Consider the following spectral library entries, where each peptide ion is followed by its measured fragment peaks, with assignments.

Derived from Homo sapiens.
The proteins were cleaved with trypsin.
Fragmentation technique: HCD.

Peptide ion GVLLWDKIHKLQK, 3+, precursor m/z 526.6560
m/z = 129.1024 height = 963 id = a2
m/z = 130.0861 height = 45 id = y1-NH3
m/z = 141.0658 height = 150
m/z = 147.1128 height = 152 id = y1
m/z = 157.0973 height = 283 id = b2
m/z = 159.0766 height = 1000
m/z = 159.0909 height = 142 id = imm W
m/z = 185.1642 height = 79
m/z = 187.0715 height = 410
m/z = 199.0707 height = 46
m/z = 199.1805 height = 301 id = int. LL-CO
m/z = 216.0977 height = 270
m/z = 225.1591 height = 87
m/z = 227.1749 height = 80 id = int. LL
m/z = 242.1493 height = 87 id = int. LQ
m/z = 255.0180 height = 70
m/z = 258.1441 height = 78 id = y2-NH3
m/z = 270.1809 height = 342 id = b3
m/z = 275.1718 height = 68 id = y2
m/z = 275.2059 height = 44
m/z = 300.1703 height = 83 id = int. LW
m/z = 309.1191 height = 116
m/z = 327.1301 height = 234
m/z = 329.1793 height = 71
m/z = 345.1385 height = 80
m/z = 388.2547 height = 108 id = y3
m/z = 418.2348 height = 75
m/z = 440.2121 height = 102
m/z = 447.7966 height = 122 id = y7^2
m/z = 455.9650 height = 81
m/z = 458.2233 height = 73
m/z = 474.6253 height = 105 id = y11^3
m/z = 474.9593 height = 107 id = y11^3 13C
m/z = 505.3119 height = 161 id = y8^2
m/z = 516.3502 height = 157 id = y4
m/z = 524.3134 height = 91
m/z = 579.8325 height = 124
m/z = 589.3427 height = 140 id = y9-H2O^2
m/z = 589.8417 height = 174 id = y9-NH3^2
m/z = 594.3232 height = 78
m/z = 598.3517 height = 749 id = y9^2
m/z = 631.8578 height = 335
m/z = 638.3881 height = 70
m/z = 645.8875 height = 69 id = y10-H2O^2
m/z = 646.3834 height = 92 id = y10-NH3^2
m/z = 653.4096 height = 217 id = y5
m/z = 654.8930 height = 646 id = y10^2
m/z = 656.3799 height = 91
m/z = 687.3738 height = 178
m/z = 696.3873 height = 139
m/z = 696.8772 height = 184
m/z = 702.9261 height = 101 id = y11-NH3^2
m/z = 705.3602 height = 88
m/z = 711.4355 height = 501 id = y11^2
m/z = 711.9374 height = 563 id = y11^2 13C
m/z = 722.3838 height = 172
m/z = 766.4922 height = 127 id = y6
m/z = 833.4470 height = 95
m/z = 835.4652 height = 456
m/z = 894.5866 height = 80 id = y7
m/z = 932.5183 height = 45
m/z = 934.5353 height = 271
m/z = 1009.6190 height = 152 id = y8
m/z = 1047.6193 height = 163
Confidence: 0.99

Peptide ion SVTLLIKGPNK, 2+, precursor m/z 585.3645
m/z = 120.0805 height = 55
m/z = 129.1019 height = 396 id = y1-H2O
m/z = 130.0858 height = 117 id = y1-NH3
m/z = 141.1015 height = 118
m/z = 147.1122 height = 188 id = y1
m/z = 159.1120 height = 973 id = a2
m/z = 169.0964 height = 198 id = b2-H2O
m/z = 169.1320 height = 141
m/z = 171.1483 height = 54
m/z = 175.1180 height = 141
m/z = 183.1119 height = 113 id = int. VT-H2O
m/z = 187.1069 height = 558 id = b2
m/z = 187.1429 height = 467 id = int. TL-CO
m/z = 197.1274 height = 55 id = int. TL-H2O
m/z = 199.1794 height = 90 id = int. LL-CO
m/z = 201.1225 height = 382 id = int. VT
m/z = 203.1200 height = 140
m/z = 215.1377 height = 412 id = int. TL
m/z = 217.1363 height = 166
m/z = 226.1176 height = 52
m/z = 227.1737 height = 137 id = int. LL
m/z = 229.1174 height = 373
m/z = 231.1140 height = 132
m/z = 243.1323 height = 201
m/z = 245.1307 height = 298
m/z = 270.1434 height = 432 id = b3-H2O
m/z = 272.1698 height = 125
m/z = 282.1786 height = 117
m/z = 288.1541 height = 489 id = b3
m/z = 328.2232 height = 174 id = int. TLL
m/z = 338.2062 height = 123
m/z = 342.2009 height = 235
m/z = 344.1989 height = 135
m/z = 356.2153 height = 265
m/z = 358.2080 height = 103 id = y3
m/z = 360.1581 height = 177
m/z = 383.2267 height = 365 id = b4-H2O
m/z = 385.2467 height = 179 id = y7^2
m/z = 401.2367 height = 217 id = b4
m/z = 411.2165 height = 79
m/z = 415.2269 height = 726 id = y4
m/z = 439.2358 height = 108
m/z = 444.2495 height = 89
m/z = 445.2432 height = 96
m/z = 471.5815 height = 107
m/z = 471.9157 height = 57
m/z = 473.2396 height = 135
m/z = 492.3137 height = 513 id = y9^2
m/z = 496.3114 height = 156 id = b5-H2O
m/z = 524.3287 height = 57
m/z = 525.3135 height = 54
m/z = 543.3235 height = 470 id = y5
m/z = 576.3538 height = 94 id = precursor-H2O^2
m/z = 656.4062 height = 830 id = y6
m/z = 658.3345 height = 90
m/z = 706.8608 height = 195
m/z = 707.3718 height = 160
m/z = 769.4880 height = 1000 id = y7
m/z = 778.4086 height = 203
m/z = 880.4294 height = 91
m/z = 882.5732 height = 430 id = y8
m/z = 887.4840 height = 55
m/z = 983.6180 height = 689 id = y9
m/z = 1002.5110 height = 86
Confidence: 0.99